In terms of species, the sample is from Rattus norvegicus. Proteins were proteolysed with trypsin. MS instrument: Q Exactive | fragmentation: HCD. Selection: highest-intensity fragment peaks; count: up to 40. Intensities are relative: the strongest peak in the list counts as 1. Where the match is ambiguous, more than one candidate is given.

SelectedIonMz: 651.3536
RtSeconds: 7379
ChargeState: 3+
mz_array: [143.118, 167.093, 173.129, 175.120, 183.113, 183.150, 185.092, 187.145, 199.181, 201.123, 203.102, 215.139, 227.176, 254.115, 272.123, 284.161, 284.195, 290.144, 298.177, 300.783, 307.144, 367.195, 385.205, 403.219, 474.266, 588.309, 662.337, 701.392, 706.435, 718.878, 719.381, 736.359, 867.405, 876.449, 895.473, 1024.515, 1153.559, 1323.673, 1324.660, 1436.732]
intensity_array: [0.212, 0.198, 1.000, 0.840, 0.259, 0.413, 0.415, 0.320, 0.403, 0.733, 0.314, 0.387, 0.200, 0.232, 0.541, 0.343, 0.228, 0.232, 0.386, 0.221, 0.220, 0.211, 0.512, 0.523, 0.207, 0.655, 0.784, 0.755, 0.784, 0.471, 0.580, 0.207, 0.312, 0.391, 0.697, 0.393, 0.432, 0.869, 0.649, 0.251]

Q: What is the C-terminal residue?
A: Arginine [R].

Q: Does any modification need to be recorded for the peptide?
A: Yes (carbamidomethylation on H11).

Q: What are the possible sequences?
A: ISTTLIGLEEH[+57.0215]LNALDR (highly likely, 90%)

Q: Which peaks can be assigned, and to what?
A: 173.129 (a2+), 1323.673 (y11+), 175.120 (y1+), 662.337 (y11++), 701.392 (y6+), 201.123 (b2+), 895.473 (y7+), 588.309 (y5+), 719.381 (y12++ isotope), 403.219 (b4+), 385.205 (b4-H2O+), 718.878 (y12++), 1153.559 (y9+), 185.092 (int(TT-H2O)), 199.181 (int(LI-CO)), 1024.515 (y8+), 215.139 (int(TL)), 284.161 (b3-H2O+), 187.145 (int(TL-CO)), 203.102 (int(TT)), 183.113 (b2-H2O+), 1436.732 (y12+), 290.144 (y2+), 284.195 (int(LIG)), 474.266 (y4+), 227.176 (int(LI))

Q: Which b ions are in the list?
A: b2 and b4.